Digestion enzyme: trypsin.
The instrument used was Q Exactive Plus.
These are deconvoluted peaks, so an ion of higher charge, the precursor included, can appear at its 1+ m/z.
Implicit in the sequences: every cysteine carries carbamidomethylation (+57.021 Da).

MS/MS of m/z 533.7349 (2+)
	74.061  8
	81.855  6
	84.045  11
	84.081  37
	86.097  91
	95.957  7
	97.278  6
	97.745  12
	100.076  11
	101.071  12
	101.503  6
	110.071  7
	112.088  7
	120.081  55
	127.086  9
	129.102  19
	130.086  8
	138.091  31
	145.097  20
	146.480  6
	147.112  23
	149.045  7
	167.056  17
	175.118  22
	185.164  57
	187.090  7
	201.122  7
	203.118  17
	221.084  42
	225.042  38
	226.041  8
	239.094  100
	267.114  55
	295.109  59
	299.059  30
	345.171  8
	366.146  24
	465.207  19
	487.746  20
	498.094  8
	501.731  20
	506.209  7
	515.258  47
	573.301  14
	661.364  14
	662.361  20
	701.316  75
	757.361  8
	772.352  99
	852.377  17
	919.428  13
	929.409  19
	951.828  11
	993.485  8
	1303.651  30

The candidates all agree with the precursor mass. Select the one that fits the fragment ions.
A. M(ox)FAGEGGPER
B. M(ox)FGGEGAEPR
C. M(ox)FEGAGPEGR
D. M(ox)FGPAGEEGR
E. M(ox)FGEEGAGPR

Answer: A
The counts of b and y ions that match are 7 for A, 4 for B, 5 for C, 4 for D and 4 for E.

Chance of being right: 99%
Peak identities:
- 84.045: imm(E-H2O)
- 112.088: imm(R-NH3)
- 120.081: imm(F)
- 175.118: y1
- 267.114: a2
- 295.109: b2
- 366.146: b3
- 501.731: precursor-CH4SO 2+
- 515.258: y5
- 701.316: y7
- 772.352: y8
- 919.428: y9